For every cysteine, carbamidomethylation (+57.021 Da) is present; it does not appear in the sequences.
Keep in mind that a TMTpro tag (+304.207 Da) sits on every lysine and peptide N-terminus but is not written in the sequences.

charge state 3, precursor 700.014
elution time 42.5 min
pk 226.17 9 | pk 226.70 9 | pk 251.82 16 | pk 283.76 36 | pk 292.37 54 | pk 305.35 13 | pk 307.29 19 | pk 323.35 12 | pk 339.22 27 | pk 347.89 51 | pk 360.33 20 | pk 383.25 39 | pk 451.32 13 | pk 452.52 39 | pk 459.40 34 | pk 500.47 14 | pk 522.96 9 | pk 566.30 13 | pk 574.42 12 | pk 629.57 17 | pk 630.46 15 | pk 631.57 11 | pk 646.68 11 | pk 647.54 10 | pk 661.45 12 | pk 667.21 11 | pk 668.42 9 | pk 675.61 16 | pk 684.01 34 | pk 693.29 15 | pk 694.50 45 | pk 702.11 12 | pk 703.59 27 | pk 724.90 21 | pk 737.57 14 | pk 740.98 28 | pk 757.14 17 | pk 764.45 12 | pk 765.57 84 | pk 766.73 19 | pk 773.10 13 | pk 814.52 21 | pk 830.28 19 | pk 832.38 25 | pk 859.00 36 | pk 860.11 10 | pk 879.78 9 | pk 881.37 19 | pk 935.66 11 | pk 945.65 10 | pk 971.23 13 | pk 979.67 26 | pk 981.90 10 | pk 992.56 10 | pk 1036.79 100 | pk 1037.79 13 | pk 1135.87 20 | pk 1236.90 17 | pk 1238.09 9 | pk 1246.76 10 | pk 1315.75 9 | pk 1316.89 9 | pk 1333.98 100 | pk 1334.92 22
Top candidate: M[Oxidation]NQAPTVGFEEDVGQR
Confidence: very strong, 99%
Elemental formula: C82[13C]7H141N23[15N]2O31S
Matched intensity: 46%
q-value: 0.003
Measured neutral mass: 2097.020 Da
Stretches of unproven order: N2-Q3, F9-E10, G14-R16
Annotation:
1333.98 y12
1036.79 y9
765.57 b4
347.89 b3 2+
452.52 b1
459.40 y4
703.59 y6
979.67 y8
1334.92 y12 iso1
814.52 y7-H2O
1135.87 y10
360.33 y3
766.73 b4 iso1
1236.90 y11
737.57 a4
1037.79 y9 iso1
574.42 y5
935.66 a6
945.65 b6-H2O
1238.09 y11 iso1

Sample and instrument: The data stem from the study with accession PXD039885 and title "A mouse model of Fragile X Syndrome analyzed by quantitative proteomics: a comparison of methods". This sample is of Mus musculus origin. Conditions of this sample: material: cerebellum; tmt mix: wild type and Fmr1 knockout. Digestion enzyme: trypsin. Acquired on Orbitrap Eclipse with HCD. The fragment scans are low resolution (about ±0.5 m/z).